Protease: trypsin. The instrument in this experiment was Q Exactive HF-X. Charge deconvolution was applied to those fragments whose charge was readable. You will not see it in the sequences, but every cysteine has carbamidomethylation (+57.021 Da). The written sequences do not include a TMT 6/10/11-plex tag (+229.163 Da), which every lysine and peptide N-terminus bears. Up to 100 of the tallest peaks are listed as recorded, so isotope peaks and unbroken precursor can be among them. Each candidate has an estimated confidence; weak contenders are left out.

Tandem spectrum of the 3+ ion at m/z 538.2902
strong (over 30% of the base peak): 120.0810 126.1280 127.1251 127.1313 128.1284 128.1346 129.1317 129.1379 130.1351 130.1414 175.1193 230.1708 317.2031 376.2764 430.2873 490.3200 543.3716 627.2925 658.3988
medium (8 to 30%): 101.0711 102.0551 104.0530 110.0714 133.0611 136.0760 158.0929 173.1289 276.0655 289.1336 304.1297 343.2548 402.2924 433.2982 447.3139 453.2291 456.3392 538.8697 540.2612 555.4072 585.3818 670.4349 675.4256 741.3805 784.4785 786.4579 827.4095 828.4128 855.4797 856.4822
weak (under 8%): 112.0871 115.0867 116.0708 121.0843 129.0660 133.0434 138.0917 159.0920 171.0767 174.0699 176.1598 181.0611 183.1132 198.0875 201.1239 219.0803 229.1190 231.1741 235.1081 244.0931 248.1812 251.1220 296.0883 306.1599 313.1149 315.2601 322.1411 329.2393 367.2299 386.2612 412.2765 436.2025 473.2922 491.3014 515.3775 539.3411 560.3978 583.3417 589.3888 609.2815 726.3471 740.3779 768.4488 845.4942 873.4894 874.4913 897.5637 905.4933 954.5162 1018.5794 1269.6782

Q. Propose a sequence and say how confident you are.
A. SILDQSISSFMR (0.99)

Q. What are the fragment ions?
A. 101.0711 is Q immonium, 104.0530 is M immonium, 112.0871 is R-NH3 immonium, 120.0810 is F immonium, 121.0843 is F immonium iso1, 126.1280 is reporter, 127.1251 is reporter, 127.1313 is reporter, 128.1284 is reporter, 128.1346 is reporter, 129.1317 is reporter, 129.1379 is reporter, 130.1351 is reporter, 130.1414 is reporter, 158.0929 is y1-NH3, 173.1289 is internal-SI-CO, 175.1193 is y1, 183.1132 is internal-SI-H2O, 201.1239 is internal-SI, 229.1190 is internal-LD, 230.1708 is tag ion, 231.1741 is tag ion iso1, 235.1081 is internal-SF, 244.0931 is internal-DQ, 289.1336 is y2-NH3, 304.1297 is internal-SSF-H2O, 306.1599 is y2, 317.2031 is b1, 322.1411 is internal-SSF, 402.2924 is a2, 412.2765 is b2-H2O, 430.2873 is b2, 436.2025 is y3-NH3, 453.2291 is y3, 515.3775 is a3, 540.2612 is y4, 543.3716 is b3, 609.2815 is y5-H2O, 627.2925 is y5, 658.3988 is b4, 740.3779 is y6, 768.4488 is b5-H2O, 786.4579 is b5, 827.4095 is y7, 845.4942 is a6, 855.4797 is b6-H2O, 873.4894 is b6

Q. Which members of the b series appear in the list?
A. b1, b2, b3, b4, b5 and b6.

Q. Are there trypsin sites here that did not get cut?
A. None were missed.

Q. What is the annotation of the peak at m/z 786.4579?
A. m/z 786.4579 = b5; the first 5 residues (SILDQ), charge 1+.